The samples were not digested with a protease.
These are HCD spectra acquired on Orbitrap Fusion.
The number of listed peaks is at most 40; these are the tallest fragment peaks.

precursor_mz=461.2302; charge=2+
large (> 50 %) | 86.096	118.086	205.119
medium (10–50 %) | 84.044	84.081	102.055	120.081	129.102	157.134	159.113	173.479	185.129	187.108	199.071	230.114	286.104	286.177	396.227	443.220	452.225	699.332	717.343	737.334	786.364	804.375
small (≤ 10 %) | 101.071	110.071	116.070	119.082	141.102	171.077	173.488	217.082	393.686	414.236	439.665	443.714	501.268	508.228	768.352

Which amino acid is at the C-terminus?
V = valine.

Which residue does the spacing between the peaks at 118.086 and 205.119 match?
The observed gap, 87.033, agrees with the residue mass of serine (S), 87.032.

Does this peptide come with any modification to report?
No, nothing to report.

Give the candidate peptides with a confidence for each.
1. ALTQSSESV	0.99

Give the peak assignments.
y1 at 118.086, y2 at 205.119, y5 at 508.228, y7 at 737.334, b2 at 185.129, b3 at 286.177, b4 at 414.236, b5 at 501.268, b7 at 717.343, b8 at 804.375, y2-H2O at 187.108, b4-H2O at 396.227, b7-H2O at 699.332, b8-H2O at 786.364, a2 at 157.134, parent-H2O^2 at 452.225, int. SE-H2O at 199.071, int. SE at 217.082, int. TQ at 230.114, E-H2O immonium at 84.044, L/I immonium at 86.096, Q immonium at 101.071, E immonium at 102.055